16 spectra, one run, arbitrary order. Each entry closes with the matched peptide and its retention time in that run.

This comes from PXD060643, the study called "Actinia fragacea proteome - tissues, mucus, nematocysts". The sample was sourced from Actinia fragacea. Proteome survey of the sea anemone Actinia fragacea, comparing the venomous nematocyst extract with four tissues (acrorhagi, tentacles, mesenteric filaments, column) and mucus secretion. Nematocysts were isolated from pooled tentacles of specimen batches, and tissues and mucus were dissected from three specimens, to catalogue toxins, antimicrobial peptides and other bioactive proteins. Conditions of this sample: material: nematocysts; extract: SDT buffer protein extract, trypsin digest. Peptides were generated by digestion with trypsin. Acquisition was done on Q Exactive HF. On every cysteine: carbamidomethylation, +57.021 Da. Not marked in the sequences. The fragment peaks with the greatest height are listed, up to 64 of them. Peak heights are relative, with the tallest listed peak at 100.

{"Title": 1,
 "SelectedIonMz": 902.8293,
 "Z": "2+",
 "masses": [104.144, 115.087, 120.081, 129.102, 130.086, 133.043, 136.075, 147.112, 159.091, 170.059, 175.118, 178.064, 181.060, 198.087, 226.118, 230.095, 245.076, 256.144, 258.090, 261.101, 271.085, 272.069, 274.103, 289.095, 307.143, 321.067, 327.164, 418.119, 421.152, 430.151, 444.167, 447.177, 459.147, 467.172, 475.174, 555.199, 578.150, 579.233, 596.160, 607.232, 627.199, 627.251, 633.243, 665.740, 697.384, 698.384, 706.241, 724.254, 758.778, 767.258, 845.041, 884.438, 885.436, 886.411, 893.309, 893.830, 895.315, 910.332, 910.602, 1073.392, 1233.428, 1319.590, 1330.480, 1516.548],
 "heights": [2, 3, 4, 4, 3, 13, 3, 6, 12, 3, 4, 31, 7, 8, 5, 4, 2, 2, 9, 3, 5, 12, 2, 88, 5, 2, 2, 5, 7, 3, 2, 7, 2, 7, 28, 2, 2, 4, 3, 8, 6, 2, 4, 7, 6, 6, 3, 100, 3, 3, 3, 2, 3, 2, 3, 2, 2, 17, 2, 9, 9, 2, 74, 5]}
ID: CQWPCYWPCCCK - 99%
Peaks accounted for:
  129.102 y1-H2O
  130.086 y1-NH3
  133.043 a1
  136.075 immonium Y
  147.112 y1
  159.091 immonium W
  230.095 internal PC-CO
  258.090 internal PC
  261.101 a2
  271.085 b2-H2O
  272.069 b2-NH3
  289.095 b2
  307.143 y2
  321.067 internal CC
  418.119 internal PCC
  421.152 internal PCY
  444.167 internal WPC
  447.177 a3
  467.172 y3
  475.174 b3
  555.199 b4-NH3
  578.150 internal PCCC
  607.232 internal WPCY
  627.199 y4
  665.740 y9^2
  724.254 y5
  758.778 y10^2
  893.309 y6-NH3
  893.830 p-H2O^2
  895.315 b6
  910.332 y6
  1073.392 y7
  1233.428 y8
  1330.480 y9
  1516.548 y10
Eluted at 57.8 min

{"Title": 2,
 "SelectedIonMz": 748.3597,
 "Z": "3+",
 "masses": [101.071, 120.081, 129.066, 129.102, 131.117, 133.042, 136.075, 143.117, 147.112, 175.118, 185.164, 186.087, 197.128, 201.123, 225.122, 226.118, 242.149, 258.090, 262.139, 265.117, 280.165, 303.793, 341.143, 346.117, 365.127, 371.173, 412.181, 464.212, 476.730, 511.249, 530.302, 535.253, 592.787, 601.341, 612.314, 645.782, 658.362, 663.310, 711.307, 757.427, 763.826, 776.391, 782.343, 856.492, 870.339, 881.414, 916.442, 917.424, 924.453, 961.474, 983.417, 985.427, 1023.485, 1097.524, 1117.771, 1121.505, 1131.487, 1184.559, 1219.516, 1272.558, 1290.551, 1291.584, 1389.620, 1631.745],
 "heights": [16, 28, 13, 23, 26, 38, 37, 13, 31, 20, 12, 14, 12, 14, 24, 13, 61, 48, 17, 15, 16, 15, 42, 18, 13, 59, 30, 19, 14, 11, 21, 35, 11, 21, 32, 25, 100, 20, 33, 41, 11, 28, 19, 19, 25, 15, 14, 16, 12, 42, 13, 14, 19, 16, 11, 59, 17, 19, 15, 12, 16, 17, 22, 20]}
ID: IQPCLPQDAVCGQLQCLDK - 99%
Peaks accounted for:
  101.071 immonium Q
  129.102 y1-H2O
  133.042 immonium C(cam)
  147.112 y1
  225.122 b2-NH3
  242.149 b2
  262.139 y2
  341.143 internal PQD
  346.117 internal CGQ
  371.173 internal PCL
  412.181 internal PQDA
  511.249 internal PQDAV
  535.253 y4
  612.314 b5
  663.310 y5
  711.307 internal PCLPQD
  776.391 y6
  961.474 y8
  1023.485 b9
  1121.505 y9
  1389.620 y12-NH3
  1631.745 y14
Eluted at 60.5 min

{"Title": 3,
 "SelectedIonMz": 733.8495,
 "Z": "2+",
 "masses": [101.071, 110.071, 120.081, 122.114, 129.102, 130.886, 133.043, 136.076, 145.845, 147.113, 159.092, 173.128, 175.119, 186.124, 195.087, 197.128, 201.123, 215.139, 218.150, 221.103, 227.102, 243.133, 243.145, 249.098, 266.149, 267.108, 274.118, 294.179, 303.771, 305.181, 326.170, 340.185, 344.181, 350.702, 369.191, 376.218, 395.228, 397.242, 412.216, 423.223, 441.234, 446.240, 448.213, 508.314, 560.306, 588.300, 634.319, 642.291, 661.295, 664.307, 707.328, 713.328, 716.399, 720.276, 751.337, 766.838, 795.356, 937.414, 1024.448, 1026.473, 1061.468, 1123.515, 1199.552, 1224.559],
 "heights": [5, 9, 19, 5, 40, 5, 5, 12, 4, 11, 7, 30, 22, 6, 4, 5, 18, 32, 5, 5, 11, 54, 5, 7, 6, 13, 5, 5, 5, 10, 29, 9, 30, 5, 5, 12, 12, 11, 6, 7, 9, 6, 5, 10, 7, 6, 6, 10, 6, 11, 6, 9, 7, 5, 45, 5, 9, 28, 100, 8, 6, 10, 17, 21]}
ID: LETVSWSCQASAK - 99%
Peaks accounted for:
  101.071 immonium Q
  129.102 y1-H2O
  133.043 immonium C(cam)
  147.113 y1
  159.092 immonium W
  201.123 y2-NH3
  215.139 a2
  218.150 y2
  243.133 b2
  274.118 internal SW
  305.181 y3
  326.170 b3-H2O
  344.181 b3
  376.218 y4
  664.307 y6
  751.337 y7
  937.414 y8
  1024.448 y9
  1123.515 y10
  1224.559 y11
Likely co-fragmented peptide: GKDFYGPGGPYSNFAGHDASR, 3+, precursor 733.99. Ions: y1 175.119, b2 186.124, y4 448.213, y6 642.291, y7 713.328, y10 1061.468
Eluted at 37.1 min

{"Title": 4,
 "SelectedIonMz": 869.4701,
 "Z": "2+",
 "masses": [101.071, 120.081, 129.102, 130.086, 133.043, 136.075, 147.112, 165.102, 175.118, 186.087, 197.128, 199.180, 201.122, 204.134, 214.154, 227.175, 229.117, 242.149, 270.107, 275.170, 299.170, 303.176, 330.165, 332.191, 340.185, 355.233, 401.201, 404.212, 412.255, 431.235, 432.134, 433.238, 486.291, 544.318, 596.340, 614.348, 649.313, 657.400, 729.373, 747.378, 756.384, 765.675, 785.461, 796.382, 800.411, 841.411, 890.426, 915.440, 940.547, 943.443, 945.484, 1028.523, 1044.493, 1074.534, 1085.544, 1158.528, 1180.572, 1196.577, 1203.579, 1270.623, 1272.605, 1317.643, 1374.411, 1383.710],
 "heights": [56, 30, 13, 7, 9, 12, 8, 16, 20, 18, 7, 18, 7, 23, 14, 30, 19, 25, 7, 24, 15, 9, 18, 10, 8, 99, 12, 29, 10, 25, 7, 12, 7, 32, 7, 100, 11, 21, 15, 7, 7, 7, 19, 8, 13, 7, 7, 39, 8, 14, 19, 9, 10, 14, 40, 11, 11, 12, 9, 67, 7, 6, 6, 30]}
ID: LLQIGQGIDADPIEAGK - 99%
Peaks accounted for:
  101.071 immonium Q
  129.102 y1-H2O
  130.086 y1-NH3
  147.112 y1
  186.087 internal GQ
  199.180 a2
  201.122 internal ID-CO
  204.134 y2
  214.154 internal LQ-CO
  227.175 b2
  229.117 internal ID
  242.149 internal LQ
  275.170 y3
  299.170 internal QIG
  340.185 internal PIE
  355.233 b3
  404.212 y4
  412.255 internal LQIG
  596.340 y6-H2O
  614.348 y6
  729.373 y7
  747.378 y15-H2O^2
  756.384 y15^2
  800.411 y8
  915.440 y9
  1028.523 y10
  1085.544 y11
  1196.577 y12-NH3
  1270.623 y13
  1383.710 y14
Eluted at 61.4 min

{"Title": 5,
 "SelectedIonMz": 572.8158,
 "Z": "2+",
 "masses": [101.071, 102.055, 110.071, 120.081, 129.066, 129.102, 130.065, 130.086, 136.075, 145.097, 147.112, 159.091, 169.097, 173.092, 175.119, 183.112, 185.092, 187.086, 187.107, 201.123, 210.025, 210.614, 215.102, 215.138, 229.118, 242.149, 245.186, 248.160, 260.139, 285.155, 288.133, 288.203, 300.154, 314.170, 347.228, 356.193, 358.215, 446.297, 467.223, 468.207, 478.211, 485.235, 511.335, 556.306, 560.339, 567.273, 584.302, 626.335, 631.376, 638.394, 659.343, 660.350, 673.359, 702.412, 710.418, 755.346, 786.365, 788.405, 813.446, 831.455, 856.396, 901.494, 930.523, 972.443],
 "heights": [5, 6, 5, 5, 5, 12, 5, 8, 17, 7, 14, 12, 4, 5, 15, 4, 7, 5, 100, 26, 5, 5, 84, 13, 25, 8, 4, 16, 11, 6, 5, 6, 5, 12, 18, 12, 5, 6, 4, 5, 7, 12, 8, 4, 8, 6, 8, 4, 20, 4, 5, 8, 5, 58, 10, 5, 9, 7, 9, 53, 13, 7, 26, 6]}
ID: DVVEAANVVTK - 99%
Peaks accounted for:
  102.055 immonium E
  129.102 y1-H2O
  130.086 y1-NH3
  147.112 y1
  183.112 internal VT-H2O
  187.107 a2
  201.123 internal VT
  215.102 b2
  229.118 internal VE
  248.160 y2
  285.155 internal ANV
  300.154 internal VEA
  314.170 b3
  347.228 y3
  356.193 internal AANV
  446.297 y4
  560.339 y5
  567.273 b6-H2O
  631.376 y6
  702.412 y7
  813.446 y8-H2O
  831.455 y8
  930.523 y9
Eluted at 36.1 min

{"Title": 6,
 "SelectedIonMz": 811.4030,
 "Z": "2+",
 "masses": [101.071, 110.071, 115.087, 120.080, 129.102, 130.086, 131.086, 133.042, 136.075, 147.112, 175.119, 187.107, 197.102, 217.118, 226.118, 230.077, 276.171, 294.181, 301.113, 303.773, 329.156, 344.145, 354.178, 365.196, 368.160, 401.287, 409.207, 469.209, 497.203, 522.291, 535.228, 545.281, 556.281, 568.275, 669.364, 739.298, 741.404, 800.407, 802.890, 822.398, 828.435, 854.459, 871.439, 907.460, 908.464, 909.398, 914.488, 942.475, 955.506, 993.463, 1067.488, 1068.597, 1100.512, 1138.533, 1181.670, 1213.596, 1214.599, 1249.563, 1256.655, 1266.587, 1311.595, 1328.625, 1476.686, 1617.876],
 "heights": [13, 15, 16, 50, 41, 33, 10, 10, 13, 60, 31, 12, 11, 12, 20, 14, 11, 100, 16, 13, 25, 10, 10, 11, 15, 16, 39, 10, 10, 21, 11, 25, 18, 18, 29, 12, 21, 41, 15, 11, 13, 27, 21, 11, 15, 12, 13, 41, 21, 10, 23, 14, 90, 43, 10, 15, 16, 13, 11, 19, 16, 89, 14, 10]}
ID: RGDQVLMANDIDFK - 99%
Peaks accounted for:
  101.071 immonium Q
  120.080 immonium F
  129.102 y1-H2O
  130.086 y1-NH3
  147.112 y1
  197.102 b2-NH3
  230.077 internal ND
  276.171 y2-H2O
  294.181 y2
  301.113 internal GDQ
  329.156 b3
  344.145 internal DID
  409.207 y3
  522.291 y4
  556.281 b5
  669.364 b6
  800.407 b7
  802.890 p-NH3^2
  822.398 y7
  871.439 b8
  1100.512 b10
  1213.596 b11
  1214.599 b11 M+1
  1311.595 b12-NH3
  1328.625 b12
Eluted at 46.9 min

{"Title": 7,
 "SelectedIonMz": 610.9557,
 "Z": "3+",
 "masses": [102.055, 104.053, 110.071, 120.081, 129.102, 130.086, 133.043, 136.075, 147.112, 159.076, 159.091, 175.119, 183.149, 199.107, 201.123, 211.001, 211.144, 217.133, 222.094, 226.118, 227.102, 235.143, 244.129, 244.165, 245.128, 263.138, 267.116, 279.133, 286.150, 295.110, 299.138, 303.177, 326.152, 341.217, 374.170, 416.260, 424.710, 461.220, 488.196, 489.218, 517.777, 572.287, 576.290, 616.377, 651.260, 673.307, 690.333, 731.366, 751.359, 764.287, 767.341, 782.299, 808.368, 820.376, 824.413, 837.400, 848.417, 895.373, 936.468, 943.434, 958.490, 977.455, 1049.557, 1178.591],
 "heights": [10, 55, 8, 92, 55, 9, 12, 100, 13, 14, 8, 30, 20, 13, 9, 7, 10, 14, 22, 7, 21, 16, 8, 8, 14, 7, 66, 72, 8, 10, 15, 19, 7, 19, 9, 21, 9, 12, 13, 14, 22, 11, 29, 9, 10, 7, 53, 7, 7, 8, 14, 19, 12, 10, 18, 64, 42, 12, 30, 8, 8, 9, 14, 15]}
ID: MYDDKEIVFNCIQR - 99%
Peaks accounted for:
  102.055 immonium E
  104.053 immonium M
  120.081 immonium F
  133.043 immonium C(cam)
  136.075 immonium Y
  175.119 y1
  244.129 internal DK
  267.116 a2
  286.150 y2-NH3
  295.110 b2
  303.177 y2
  416.260 y3
  488.196 internal DDKE
  489.218 b8-NH3^2
  576.290 y4
  673.307 y5-NH3
  690.333 y5
  764.287 b6-H2O
  782.299 b6
  820.376 y6-NH3
  837.400 y6
  936.468 y7
  1049.557 y8
  1178.591 y9
Eluted at 48.8 min

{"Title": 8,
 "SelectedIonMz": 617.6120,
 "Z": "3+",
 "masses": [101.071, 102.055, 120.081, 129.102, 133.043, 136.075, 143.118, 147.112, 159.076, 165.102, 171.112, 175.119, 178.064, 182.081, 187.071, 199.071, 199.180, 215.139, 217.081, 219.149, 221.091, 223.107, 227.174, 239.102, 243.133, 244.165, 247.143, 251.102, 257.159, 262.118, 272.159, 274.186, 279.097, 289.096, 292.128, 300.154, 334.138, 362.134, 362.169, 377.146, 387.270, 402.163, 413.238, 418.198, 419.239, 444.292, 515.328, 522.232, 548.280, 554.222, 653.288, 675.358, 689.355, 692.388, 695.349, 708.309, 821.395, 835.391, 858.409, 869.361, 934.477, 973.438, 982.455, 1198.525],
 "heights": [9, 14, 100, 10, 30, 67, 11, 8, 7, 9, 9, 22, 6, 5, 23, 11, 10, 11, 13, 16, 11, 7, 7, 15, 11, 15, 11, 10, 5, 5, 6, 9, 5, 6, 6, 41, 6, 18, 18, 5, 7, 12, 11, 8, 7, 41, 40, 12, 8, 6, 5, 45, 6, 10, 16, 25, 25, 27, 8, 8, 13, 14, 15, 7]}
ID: VFDYQSEFCCAGIVR - 99%
Peaks accounted for:
  101.071 immonium Q
  102.055 immonium E
  120.081 immonium F
  133.043 immonium C(cam)
  136.075 immonium Y
  143.118 internal GI-CO
  171.112 internal GI
  175.119 y1
  199.071 internal SE-H2O
  217.081 internal SE
  219.149 a2
  247.143 b2
  251.102 internal DY-CO
  257.159 y2-NH3
  274.186 y2
  279.097 internal DY
  289.096 internal CAG
  292.128 internal YQ
  362.169 b3
  387.270 y3
  418.198 y7^2
  444.292 y4
  515.328 y5
  554.222 internal FDYQ
  653.288 b5
  675.358 y6
  835.391 y7
  869.361 b7
  982.455 y8
  1198.525 y10
Likely co-fragmented peptide: DALLLWCQSK, 2+, precursor 617.32. Ions: y1 147.112, b2 187.071, b3 300.154, b4 413.238, y4 522.232, y5 708.309, y6 821.395, y7 934.477
Eluted at 62.3 min

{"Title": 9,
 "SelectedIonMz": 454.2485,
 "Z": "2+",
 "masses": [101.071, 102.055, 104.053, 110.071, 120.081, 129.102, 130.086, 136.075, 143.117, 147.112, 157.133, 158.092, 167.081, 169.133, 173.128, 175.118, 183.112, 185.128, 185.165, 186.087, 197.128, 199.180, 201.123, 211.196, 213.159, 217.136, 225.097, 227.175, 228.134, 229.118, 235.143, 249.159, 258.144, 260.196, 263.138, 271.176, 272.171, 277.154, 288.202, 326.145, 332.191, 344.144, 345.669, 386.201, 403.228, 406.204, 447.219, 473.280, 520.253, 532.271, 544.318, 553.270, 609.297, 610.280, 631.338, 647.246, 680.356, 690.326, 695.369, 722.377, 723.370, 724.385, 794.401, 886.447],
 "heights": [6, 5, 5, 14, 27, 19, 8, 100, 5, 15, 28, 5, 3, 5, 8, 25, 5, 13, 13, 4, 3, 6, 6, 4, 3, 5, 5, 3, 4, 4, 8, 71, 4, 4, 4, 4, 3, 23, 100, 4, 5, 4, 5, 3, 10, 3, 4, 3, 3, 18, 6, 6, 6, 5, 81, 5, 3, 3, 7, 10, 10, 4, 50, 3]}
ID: IYVEDIR - 99%
Peaks accounted for:
  102.055 immonium E
  136.075 immonium Y
  158.092 y1-NH3
  175.118 y1
  201.123 internal VE-CO
  229.118 internal VE
  235.143 internal YV-CO
  249.159 a2
  263.138 internal YV
  271.176 y2-NH3
  277.154 b2
  288.202 y2
  344.144 internal VED
  386.201 y3-NH3
  403.228 y3
  532.271 y4
  631.338 y5
  794.401 y6
Eluted at 34.1 min

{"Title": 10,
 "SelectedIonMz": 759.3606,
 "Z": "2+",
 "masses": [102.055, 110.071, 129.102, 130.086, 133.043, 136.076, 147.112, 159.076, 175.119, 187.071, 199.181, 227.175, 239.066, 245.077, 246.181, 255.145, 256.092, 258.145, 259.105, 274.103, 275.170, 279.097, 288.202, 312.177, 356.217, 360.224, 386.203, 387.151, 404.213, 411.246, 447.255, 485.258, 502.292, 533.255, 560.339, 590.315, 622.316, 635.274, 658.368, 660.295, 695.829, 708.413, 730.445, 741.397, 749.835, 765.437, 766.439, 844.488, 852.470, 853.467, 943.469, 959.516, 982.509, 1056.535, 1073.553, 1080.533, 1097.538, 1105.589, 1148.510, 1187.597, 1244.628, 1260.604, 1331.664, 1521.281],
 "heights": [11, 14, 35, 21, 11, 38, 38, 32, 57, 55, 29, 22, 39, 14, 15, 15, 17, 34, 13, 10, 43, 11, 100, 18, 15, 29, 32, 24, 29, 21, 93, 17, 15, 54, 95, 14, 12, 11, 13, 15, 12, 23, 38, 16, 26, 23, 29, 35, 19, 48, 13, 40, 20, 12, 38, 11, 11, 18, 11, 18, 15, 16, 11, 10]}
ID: DASGNNDNGILSNVK - 99%
Peaks accounted for:
  129.102 y1-H2O
  130.086 y1-NH3
  147.112 y1
  159.076 a2
  187.071 b2
  246.181 y2
  256.092 b3-H2O
  259.105 internal SGN
  274.103 b3
  360.224 y3
  447.255 y4
  560.339 y5
  730.445 y7
  844.488 y8
  959.516 y9
  1056.535 y10-NH3
  1073.553 y10
  1187.597 y11
  1244.628 y12
  1331.664 y13
Eluted at 36.9 min

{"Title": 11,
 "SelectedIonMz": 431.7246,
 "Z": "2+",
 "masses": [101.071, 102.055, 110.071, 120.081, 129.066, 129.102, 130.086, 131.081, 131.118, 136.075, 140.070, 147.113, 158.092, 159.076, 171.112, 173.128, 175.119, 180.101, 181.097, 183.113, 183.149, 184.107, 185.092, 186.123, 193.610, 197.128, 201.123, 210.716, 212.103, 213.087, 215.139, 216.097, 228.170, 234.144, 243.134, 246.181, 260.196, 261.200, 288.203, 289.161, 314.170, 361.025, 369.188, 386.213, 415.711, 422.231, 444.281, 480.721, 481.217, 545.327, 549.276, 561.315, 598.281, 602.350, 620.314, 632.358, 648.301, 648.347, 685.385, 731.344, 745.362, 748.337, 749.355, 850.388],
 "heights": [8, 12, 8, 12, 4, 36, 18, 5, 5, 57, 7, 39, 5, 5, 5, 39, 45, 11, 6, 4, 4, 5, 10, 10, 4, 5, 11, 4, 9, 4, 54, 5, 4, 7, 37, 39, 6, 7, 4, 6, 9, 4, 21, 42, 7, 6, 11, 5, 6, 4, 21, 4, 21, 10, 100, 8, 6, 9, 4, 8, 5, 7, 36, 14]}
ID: LEAYPNR - 99%
Peaks accounted for:
  102.055 immonium E
  136.075 immonium Y
  158.092 y1-NH3
  175.119 y1
  184.107 internal PN-CO
  212.103 internal PN
  215.139 a2
  243.134 b2
  289.161 y2
  314.170 b3
  369.188 y3-NH3
  386.213 y3
  549.276 y4
  620.314 y5
  731.344 y6-H2O
  749.355 y6
Eluted at 17.1 min

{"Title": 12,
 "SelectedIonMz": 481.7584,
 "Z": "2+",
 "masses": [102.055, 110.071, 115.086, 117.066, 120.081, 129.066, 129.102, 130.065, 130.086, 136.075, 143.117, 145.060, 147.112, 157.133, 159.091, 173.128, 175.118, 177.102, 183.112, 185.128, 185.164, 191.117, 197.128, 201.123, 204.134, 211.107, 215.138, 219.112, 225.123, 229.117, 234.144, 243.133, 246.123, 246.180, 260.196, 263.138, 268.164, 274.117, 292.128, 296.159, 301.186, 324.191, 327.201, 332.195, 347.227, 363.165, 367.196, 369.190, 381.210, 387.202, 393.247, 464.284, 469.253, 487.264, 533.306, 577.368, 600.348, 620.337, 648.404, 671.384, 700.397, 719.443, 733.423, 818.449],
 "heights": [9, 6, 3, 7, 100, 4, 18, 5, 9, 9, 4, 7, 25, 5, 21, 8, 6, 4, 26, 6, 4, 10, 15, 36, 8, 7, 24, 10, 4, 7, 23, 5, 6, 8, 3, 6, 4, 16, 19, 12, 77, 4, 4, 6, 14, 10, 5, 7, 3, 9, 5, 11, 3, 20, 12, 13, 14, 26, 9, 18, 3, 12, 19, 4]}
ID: SGFAIWPGK - 99%
Peaks accounted for:
  117.066 a2
  120.081 immonium F
  129.102 y1-H2O
  130.086 y1-NH3
  145.060 b2
  147.112 y1
  157.133 internal AI-CO
  159.091 immonium W
  185.128 internal AI
  191.117 internal FA-CO
  204.134 y2
  219.112 internal FA
  274.117 b3-H2O
  292.128 b3
  301.186 y3
  332.195 internal FAI
  363.165 b4
  469.253 y4-H2O
  487.264 y4
  600.348 y5
  671.384 y6
  818.449 y7
Eluted at 54.8 min

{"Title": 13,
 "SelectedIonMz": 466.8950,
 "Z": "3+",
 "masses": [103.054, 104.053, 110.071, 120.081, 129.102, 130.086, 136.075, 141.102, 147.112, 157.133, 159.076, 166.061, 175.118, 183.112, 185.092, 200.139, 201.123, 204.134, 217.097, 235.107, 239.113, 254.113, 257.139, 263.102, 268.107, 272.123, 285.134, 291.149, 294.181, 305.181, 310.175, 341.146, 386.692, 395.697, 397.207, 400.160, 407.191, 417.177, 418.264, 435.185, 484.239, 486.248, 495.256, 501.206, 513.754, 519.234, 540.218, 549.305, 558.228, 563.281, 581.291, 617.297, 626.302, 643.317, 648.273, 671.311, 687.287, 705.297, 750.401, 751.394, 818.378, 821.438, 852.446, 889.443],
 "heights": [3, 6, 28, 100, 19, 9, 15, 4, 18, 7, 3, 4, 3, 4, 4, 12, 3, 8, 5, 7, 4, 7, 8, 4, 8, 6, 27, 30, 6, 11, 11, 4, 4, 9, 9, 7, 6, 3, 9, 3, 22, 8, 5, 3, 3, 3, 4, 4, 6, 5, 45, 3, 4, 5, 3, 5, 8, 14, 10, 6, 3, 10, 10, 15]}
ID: FDFHTGIPSSYK - 99%
Peaks accounted for:
  110.071 immonium H
  120.081 immonium F
  129.102 y1-H2O
  130.086 y1-NH3
  136.075 immonium Y
  147.112 y1
  159.076 internal TG
  185.092 internal PS
  235.107 a2
  239.113 internal HT
  254.113 internal PSS-H2O
  257.139 internal FH-CO
  263.102 b2
  272.123 internal PSS
  285.134 internal FH
  291.149 y5^2
  310.175 y2
  397.207 y3
  400.160 internal DFH
  435.185 internal PSSY
  484.239 y4
  486.248 y9-H2O^2
  495.256 y9^2
  501.206 internal DFHT
  563.281 y5-H2O
  581.291 y5
  617.297 y11-H2O^2
  626.302 y11^2
  648.273 b5
  687.287 b6-H2O
  705.297 b6
  751.394 y7
  818.378 b7
  852.446 y8
Eluted at 46.9 min

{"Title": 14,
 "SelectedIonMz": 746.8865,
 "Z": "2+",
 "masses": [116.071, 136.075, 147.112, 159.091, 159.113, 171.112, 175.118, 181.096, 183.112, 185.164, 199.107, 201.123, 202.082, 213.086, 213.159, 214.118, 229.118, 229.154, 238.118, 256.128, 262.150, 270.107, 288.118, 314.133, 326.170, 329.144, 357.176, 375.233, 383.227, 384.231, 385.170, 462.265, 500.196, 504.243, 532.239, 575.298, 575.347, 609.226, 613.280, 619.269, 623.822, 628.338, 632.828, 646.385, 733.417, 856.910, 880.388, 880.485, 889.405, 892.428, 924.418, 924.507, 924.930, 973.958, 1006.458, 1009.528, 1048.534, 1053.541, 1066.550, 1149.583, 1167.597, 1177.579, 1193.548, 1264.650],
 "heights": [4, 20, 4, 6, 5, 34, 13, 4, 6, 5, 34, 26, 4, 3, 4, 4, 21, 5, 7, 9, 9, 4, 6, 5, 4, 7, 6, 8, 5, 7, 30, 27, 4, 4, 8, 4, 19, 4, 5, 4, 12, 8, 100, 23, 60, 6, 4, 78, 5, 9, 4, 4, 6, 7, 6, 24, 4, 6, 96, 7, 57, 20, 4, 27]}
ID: LDPTGEFSALSLSR - 99%
Peaks accounted for:
  171.112 internal PT-CO
  175.118 y1
  181.096 internal PT-H2O
  199.107 internal PT
  201.123 a2
  213.086 internal DP
  229.118 b2
  238.118 internal PTG-H2O
  256.128 internal PTG
  262.150 y2
  270.107 internal TGE-H2O
  288.118 internal TGE
  314.133 internal DPT
  326.170 b3
  375.233 y3
  385.170 internal PTGE
  462.265 y4
  532.239 internal PTGEF
  575.298 y11-H2O^2
  575.347 y5
  613.280 b6
  619.269 internal PTGEFS
  623.822 y12-H2O^2
  632.828 y12^2
  646.385 y6
  733.417 y7
  880.485 y8
  1009.528 y9
  1048.534 y10-H2O
  1066.550 y10
  1149.583 y11-H2O
  1167.597 y11
  1264.650 y12
Eluted at 64.9 min

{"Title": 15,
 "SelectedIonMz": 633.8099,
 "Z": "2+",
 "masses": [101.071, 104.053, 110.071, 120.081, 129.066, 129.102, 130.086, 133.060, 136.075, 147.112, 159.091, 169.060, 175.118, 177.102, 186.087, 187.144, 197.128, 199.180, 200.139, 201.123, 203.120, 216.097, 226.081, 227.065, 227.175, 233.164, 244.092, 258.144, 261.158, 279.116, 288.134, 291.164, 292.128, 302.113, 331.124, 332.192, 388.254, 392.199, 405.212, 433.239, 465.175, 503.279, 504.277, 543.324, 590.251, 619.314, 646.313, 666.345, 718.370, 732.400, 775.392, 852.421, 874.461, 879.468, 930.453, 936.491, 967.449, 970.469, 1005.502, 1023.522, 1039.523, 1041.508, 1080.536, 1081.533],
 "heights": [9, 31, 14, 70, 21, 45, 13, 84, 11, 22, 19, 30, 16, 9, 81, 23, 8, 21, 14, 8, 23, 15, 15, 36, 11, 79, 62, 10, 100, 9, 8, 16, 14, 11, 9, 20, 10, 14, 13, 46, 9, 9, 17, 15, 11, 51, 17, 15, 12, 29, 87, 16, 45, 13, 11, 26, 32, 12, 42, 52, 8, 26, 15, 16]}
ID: DQSGFLWTANK - 99%
Peaks accounted for:
  101.071 immonium Q
  120.081 immonium F
  129.102 y1-H2O
  130.086 y1-NH3
  147.112 y1
  159.091 immonium W
  216.097 a2
  226.081 b2-H2O
  227.065 b2-NH3
  244.092 b2
  292.128 internal SGF
  331.124 b3
  332.192 y3
  405.212 internal SGFL
  433.239 y4
  619.314 y5
  732.400 y6
  879.468 y7
  936.491 y8
  1005.502 y9-H2O
  1023.522 y9
Eluted at 53.4 min

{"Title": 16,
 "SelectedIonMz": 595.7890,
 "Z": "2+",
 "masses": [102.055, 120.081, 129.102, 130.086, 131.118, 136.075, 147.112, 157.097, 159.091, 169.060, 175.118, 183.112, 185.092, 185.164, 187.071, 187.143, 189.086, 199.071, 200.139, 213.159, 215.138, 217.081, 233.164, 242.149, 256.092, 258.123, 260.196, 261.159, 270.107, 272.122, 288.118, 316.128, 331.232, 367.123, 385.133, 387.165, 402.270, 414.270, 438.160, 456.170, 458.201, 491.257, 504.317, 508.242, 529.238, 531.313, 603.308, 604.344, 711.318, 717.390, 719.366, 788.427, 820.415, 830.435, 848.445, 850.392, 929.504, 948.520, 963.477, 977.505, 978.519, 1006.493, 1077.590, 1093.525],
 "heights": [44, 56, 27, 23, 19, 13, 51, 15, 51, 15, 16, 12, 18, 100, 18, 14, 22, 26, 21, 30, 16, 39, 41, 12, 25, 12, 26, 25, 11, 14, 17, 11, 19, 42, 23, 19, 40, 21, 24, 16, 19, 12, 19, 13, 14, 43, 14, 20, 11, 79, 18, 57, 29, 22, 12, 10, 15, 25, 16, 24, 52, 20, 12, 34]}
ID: EGSEAWEAAIK - 99%
Peaks accounted for:
  102.055 a1
  129.102 y1-H2O
  130.086 y1-NH3
  147.112 y1
  159.091 immonium W
  169.060 b2-H2O
  187.071 b2
  256.092 b3-H2O
  260.196 y2
  270.107 internal SEA-H2O
  272.122 internal EAA
  288.118 internal SEA
  331.232 y3
  385.133 b4-H2O
  387.165 internal EAW
  402.270 y4
  456.170 b5-H2O
  458.201 internal AWEA
  531.313 y5
  717.390 y6
  788.427 y7
Eluted at 41.6 min